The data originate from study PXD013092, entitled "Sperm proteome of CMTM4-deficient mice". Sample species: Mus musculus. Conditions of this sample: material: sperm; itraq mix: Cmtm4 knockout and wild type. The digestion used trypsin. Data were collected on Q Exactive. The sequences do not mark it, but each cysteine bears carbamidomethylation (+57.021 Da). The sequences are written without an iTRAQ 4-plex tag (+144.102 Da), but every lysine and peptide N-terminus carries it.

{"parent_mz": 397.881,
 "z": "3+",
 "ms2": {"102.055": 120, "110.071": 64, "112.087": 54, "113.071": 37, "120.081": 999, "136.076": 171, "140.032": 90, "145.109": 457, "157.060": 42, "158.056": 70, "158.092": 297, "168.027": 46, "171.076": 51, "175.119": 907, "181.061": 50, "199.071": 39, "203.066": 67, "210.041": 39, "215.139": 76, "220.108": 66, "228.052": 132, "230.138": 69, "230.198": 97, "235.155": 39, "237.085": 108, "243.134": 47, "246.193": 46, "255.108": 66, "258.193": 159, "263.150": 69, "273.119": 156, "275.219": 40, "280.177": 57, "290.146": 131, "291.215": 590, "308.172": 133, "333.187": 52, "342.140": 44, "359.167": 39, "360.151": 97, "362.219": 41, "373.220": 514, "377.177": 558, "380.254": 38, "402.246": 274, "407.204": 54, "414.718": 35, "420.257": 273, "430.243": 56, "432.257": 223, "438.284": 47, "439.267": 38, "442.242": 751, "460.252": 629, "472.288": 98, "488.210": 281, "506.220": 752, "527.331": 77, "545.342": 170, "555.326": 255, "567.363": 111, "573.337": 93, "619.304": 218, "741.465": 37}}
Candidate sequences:
1. IDSLLESDR	very strong, 99%
Mods: only the fixed ones
Elemental formula: C47[13C]3H86N13[15N]O19
Bonds covered: 8 of 8
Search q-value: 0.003
Organism: Mus musculus
Measured neutral mass: 1190.621 Da
Fragment ions:
| m/z | ion |
|---|---|
| 175.119 | y1 |
| 506.220 | y4 |
| 442.242 | b3-H2O |
| 460.252 | b3 |
| 377.177 | y3 |
| 373.220 | b2 |
| 145.109 | intact tag |
| 158.092 | y1-NH3 |
| 488.210 | y4-H2O |
| 555.326 | b4-H2O |
| 432.257 | a3 |
| 619.304 | y5 |
| 545.342 | a4 |
| 258.193 | b1 |
| 273.119 | y2-NH3 |
| 290.146 | y2 |
| 102.055 | immonium E |
| 360.151 | y3-NH3 |
| 230.198 | a1 |
| 573.337 | b4 |
| 215.139 | int LE-CO |
| 203.066 | int DS |
| 112.087 | immonium R-NH3 |
| 243.134 | int LE |
| 359.167 | y3-H2O |